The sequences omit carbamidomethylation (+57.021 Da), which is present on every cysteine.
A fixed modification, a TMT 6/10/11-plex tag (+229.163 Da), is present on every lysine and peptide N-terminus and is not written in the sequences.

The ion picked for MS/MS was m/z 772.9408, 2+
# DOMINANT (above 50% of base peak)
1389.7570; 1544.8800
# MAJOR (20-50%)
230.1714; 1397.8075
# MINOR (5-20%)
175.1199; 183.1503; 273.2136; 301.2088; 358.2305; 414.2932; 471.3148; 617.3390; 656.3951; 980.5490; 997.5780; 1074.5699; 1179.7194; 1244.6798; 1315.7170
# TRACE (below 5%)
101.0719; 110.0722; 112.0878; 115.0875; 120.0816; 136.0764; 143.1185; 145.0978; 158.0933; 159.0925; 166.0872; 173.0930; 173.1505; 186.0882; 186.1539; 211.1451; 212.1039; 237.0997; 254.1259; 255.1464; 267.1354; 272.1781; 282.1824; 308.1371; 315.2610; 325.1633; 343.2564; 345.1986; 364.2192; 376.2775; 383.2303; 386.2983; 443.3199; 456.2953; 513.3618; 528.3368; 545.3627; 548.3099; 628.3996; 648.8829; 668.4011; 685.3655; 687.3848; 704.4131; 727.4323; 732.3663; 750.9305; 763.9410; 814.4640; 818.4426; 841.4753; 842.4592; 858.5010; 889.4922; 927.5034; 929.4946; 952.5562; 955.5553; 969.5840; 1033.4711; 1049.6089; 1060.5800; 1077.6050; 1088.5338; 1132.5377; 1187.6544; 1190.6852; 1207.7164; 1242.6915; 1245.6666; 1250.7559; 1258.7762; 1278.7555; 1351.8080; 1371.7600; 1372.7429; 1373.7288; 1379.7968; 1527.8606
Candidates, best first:
- AGLGQANRPIATF (almost certain)
Molecular formula: C66[13C]4H114N19[15N]O19
Monoisotopic mass: 1543.8674 Da
Explained intensity: 57%
Cleavages seen: 11 of 12
From protein: ATP-dependent Clp protease ATP-binding subunit (clpC2, Q0K1F3)
Location: 616-628
Termini: one end was not made by the enzyme
Marked peaks: [(166.0872, "y(1)"), (267.1354, "y(2)"), (548.3099, "y(5)"), (704.4131, "y(6)"), (889.4922, "y(8)"), (1074.5699, "y(10)"), (1187.6544, "y(11)"), (1244.6798, "y(12)"), (301.2088, "b(1)"), (358.2305, "b(2)"), (471.3148, "b(3)"), (528.3368, "b(4)"), (656.3951, "b(5)"), (727.4323, "b(6)"), (841.4753, "b(7)"), (997.5780, "b(8)"), (1207.7164, "b(10)"), (1278.7555, "b(11)"), (1379.7968, "b(12)"), (687.3848, "y(6)-NH3"), (980.5490, "b(8)-NH3"), (1077.6050, "b(9)-NH3"), (1190.6852, "b(10)-NH3"), (273.2136, "a(1)"), (443.3199, "a(3)"), (628.3996, "a(5)"), (969.5840, "a(8)"), (1179.7194, "a(10)"), (1250.7559, "a(11)"), (1351.8080, "a(12)"), (763.9410, "precursor-H2O(2+)"), (1544.8800, "precursor"), (282.1824, "internal PIA"), (383.2303, "internal PIAT"), (101.0719, "Imm-Q"), (112.0878, "Imm-R-NH3"), (120.0816, "Imm-F"), (230.1714, "tag ion")]

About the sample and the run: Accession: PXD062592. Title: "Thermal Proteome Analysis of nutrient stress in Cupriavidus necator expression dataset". Sample origin: Cupriavidus necator H16. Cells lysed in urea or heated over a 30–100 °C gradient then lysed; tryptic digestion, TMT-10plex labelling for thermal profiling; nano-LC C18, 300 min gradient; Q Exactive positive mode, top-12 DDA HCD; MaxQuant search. The sample: strain: H16; material: cells. The sample was digested using trypsin. The mass spectrometer was Q Exactive. The peak lists were processed by MaxQuant, which moves fragments of known charge to their 1+ m/z.